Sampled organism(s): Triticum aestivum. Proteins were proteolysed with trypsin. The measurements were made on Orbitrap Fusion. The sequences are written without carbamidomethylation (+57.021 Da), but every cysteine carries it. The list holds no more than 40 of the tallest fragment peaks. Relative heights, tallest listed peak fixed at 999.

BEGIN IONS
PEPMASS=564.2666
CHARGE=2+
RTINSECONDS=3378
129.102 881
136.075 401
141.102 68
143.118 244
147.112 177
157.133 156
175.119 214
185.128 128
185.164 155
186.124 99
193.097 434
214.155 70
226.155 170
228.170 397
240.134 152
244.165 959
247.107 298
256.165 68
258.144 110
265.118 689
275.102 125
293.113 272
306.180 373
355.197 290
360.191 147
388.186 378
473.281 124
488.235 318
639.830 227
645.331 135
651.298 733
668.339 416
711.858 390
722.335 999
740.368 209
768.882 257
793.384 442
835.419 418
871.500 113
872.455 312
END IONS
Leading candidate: EYLAYDEPK
Certainty: firm
Mods: none; Elemental formula: C52H74N10O18; Theoretical neutral mass: 1126.5183 Da; Intensity explained: 57%
Fragment matches:
ion	m/z
y1-H2O	129.102
imm(Y)	136.075
y1	147.112
internal LA-CO	157.133
internal LA	185.128
y2-H2O	226.155
y2	244.165
a2	265.118
b2-H2O	275.102
b2	293.113
y3-H2O	355.197
b3-H2O	388.186
y4	488.235
y5	651.298
y6	722.335
y7	835.419